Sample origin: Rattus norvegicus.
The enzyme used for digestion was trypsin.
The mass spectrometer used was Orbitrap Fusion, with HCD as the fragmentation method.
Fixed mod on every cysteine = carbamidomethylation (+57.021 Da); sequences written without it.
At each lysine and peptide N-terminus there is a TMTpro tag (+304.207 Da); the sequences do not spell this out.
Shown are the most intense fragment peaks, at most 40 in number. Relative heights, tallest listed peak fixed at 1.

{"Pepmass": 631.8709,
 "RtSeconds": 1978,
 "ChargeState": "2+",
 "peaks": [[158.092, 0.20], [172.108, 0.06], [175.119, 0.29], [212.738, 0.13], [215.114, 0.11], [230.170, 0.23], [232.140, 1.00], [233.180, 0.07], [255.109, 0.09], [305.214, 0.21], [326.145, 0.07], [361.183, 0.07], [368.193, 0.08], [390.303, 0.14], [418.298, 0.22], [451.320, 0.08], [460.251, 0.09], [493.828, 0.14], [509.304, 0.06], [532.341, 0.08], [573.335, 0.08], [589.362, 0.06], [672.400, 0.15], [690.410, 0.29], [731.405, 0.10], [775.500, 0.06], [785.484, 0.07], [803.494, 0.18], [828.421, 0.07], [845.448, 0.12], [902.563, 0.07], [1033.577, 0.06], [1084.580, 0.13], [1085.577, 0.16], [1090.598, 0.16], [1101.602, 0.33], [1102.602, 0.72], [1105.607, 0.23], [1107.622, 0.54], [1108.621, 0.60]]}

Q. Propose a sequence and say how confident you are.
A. LNGTIVEGR (99%)

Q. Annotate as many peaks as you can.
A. 158.09 [y1-NH3] | 175.12 [y1] | 215.11 [y2-NH3] | 232.14 [y2] | 305.21 [intact tag] | 361.18 [y3] | 390.30 [a1] | 418.30 [b1] | 460.25 [y4] | 532.34 [b2] | 573.34 [y5] | 589.36 [b3] | 672.40 [b4-H2O] | 690.41 [b4] | 731.41 [y7] | 775.50 [a5] | 785.48 [b5-H2O] | 803.49 [b5] | 828.42 [y8-NH3] | 845.45 [y8] | 902.56 [b6]